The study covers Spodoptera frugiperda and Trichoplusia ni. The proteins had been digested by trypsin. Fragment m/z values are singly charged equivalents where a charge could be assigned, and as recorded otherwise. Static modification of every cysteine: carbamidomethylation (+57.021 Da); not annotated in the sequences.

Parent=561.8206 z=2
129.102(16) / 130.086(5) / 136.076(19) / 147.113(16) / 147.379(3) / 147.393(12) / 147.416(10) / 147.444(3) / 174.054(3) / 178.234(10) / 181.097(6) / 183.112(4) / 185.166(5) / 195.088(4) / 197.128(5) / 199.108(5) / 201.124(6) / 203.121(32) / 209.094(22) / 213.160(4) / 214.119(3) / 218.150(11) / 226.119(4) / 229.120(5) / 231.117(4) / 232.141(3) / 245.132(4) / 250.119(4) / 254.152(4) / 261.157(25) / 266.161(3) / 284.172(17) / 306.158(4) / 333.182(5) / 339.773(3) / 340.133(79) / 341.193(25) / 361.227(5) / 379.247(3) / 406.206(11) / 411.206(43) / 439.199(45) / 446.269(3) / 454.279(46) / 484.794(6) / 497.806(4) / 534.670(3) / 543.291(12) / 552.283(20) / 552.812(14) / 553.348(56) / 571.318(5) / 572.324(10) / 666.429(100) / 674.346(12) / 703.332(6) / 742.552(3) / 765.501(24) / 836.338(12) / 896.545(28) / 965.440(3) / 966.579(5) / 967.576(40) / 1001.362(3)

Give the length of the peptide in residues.
Residue count: 10.

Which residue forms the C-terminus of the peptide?
The residue is lysine (K).

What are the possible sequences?
1) EPMVLVIGHK (99%)

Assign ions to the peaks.
129.102 is y1-18, 130.086 is y1-17, 147.113 is y1, 185.166 is internal-VL-28, 195.088 is internal-GH, 199.108 is a2, 203.121 is internal-MV-28, 209.094 is b2-18, 213.160 is internal-VL, 231.117 is internal-MV, 266.161 is y2-18, 284.172 is y2, 340.133 is b3-18, 341.193 is y3, 439.199 is b4-18, 454.279 is y4, 552.283 is b5-18, 552.812 is prec-18^2+, 553.348 is y5, 666.429 is y6, 765.501 is y7, 896.545 is y8

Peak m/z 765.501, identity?
Identity of m/z 765.501: y7 - the last 7 residues (VLVIGHK), charge 1+.

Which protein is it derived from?
AH receptor-interacting protein (LOC118281801, A0A9R0E3G2, Spodoptera frugiperda), residues 53 to 62; it is shared, with other genes numbering 2.